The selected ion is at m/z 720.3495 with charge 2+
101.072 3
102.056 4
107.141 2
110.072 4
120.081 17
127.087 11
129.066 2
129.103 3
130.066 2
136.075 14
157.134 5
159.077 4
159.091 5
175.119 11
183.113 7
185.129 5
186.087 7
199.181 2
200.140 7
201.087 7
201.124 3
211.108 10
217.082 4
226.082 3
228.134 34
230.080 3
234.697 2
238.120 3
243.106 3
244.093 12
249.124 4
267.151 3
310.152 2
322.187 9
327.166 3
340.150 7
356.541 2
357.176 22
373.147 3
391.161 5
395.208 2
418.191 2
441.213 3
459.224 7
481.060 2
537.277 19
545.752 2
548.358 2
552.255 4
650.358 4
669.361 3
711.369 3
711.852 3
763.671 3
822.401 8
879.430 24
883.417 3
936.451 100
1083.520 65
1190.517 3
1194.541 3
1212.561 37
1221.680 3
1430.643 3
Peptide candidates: {"LNEFGGD[Carbamidomethyl]ISQFR": "90%"}
Mods: carbamidomethylation on D7
Chemical formula: C63H94N18O21
Precursor error: +0.2 ppm
Matched intensity: 73%
Cleavages seen: 9 of 11
Fragment ions: 101.07 = Imm-Q | 102.06 = Imm-E | 120.08 = Imm-F | 175.12 = y1 | 183.11 = int IS-H2O | 200.14 = a2 | 201.12 = int IS | 211.11 = b2-NH3 | 226.08 = int NE-H2O | 228.13 = b2 | 244.09 = int NE | 322.19 = y2 | 340.15 = b3-NH3 | 357.18 = b3 | 373.15 = int NEF-H2O | 391.16 = int NEF | 537.28 = y4 | 650.36 = y5 | 822.40 = y6 | 879.43 = y7 | 936.45 = y8 | 1083.52 = y9 | 1194.54 = y10-H2O | 1212.56 = y10

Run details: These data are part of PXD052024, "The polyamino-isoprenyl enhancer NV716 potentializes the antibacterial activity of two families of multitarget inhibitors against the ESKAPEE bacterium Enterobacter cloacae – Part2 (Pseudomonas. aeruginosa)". The sample is from Pseudomonas aeruginosa BWHPSA046. Sample conditions: strain: PAO1; material: total cell lysate; extract: streptavidin enrichment of desthiobiotin-clicked proteins. Cleaved with trypsin. Measured on Q Exactive Plus. The software merged each recognised isotope cluster into one peak at charge 1.